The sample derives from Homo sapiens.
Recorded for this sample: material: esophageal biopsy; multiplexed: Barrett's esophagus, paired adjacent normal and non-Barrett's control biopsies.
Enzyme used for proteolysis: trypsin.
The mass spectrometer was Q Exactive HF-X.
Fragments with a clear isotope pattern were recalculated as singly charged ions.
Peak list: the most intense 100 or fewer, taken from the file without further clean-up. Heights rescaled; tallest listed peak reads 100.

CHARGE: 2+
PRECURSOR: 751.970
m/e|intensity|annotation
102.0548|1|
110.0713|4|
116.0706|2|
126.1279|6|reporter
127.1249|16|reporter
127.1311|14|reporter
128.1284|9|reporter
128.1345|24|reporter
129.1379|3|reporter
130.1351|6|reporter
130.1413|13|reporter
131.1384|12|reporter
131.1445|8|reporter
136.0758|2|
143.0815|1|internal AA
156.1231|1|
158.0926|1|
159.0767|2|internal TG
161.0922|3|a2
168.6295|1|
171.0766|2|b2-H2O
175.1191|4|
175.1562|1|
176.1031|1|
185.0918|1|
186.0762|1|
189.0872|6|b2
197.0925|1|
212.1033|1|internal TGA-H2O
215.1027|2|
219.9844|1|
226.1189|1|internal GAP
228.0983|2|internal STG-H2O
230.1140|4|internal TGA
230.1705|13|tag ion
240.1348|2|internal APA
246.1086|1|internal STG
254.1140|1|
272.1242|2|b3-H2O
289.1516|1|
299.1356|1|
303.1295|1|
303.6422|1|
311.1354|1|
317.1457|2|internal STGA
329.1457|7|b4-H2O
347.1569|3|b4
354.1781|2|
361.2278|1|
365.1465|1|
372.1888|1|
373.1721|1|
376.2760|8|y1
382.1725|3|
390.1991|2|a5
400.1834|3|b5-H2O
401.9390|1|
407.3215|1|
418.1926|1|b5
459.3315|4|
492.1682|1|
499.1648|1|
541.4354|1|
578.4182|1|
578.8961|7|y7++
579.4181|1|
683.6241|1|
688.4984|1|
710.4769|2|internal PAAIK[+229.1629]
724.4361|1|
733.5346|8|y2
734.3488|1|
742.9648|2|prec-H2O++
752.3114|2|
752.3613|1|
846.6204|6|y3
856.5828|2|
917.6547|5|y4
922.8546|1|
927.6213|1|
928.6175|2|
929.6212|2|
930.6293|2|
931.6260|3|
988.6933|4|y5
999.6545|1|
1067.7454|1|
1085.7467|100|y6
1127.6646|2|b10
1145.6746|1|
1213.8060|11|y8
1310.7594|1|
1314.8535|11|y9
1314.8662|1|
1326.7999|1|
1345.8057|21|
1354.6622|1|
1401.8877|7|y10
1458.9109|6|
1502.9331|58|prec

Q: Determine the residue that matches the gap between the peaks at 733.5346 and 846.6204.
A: It works out to 113.0858, which fits leucine or isoleucine (L/I) (residue mass 113.0841).

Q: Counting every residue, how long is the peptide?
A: 11 residues.

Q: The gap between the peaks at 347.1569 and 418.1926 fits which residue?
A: Gap 71.0357: alanine (A), residue mass 71.0371.

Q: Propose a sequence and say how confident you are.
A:
* TSTGAPAAIK[+229.1629]K[+229.1629] (0.99)

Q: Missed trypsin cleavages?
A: The missed-cleavage count is 1, with no cut after K10.